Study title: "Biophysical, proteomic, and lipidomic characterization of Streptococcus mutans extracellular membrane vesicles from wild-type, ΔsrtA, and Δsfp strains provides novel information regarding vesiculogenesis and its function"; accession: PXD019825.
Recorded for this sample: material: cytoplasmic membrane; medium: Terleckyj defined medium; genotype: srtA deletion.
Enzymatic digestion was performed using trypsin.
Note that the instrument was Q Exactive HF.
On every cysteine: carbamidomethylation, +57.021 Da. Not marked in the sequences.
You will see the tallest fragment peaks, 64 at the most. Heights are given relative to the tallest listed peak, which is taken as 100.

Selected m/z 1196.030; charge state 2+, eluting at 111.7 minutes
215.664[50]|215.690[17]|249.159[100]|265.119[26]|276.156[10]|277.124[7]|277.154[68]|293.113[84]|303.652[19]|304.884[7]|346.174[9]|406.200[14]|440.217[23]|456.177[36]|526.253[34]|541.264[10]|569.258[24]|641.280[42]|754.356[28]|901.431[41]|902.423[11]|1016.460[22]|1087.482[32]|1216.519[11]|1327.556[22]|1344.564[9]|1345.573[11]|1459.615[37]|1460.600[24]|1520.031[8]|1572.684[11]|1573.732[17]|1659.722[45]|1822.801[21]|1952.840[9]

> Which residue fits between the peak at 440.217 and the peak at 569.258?
It works out to 129.041, which fits glutamate (E) (residue mass 129.043).

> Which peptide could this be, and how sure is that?
YIYEYSLDQEADFLDSYEK
Estimated confidence: confident
Next best: nothing close

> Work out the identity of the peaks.
276.156 y(2); 526.253 y(4); 641.280 y(5); 754.356 y(6); 901.431 y(7); 1016.460 y(8); 1087.482 y(9); 1216.519 y(10); 1459.615 y(12); 1572.684 y(13); 1659.722 y(14); 1822.801 y(15); 277.154 b(2); 440.217 b(3); 569.258 b(4); 1952.840 b(16); 1327.556 y(11)-NH3; 249.159 a(2); 541.264 a(4); 265.119 YE-CO internal; 293.113 YE internal; 456.177 YEY internal

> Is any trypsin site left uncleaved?
None.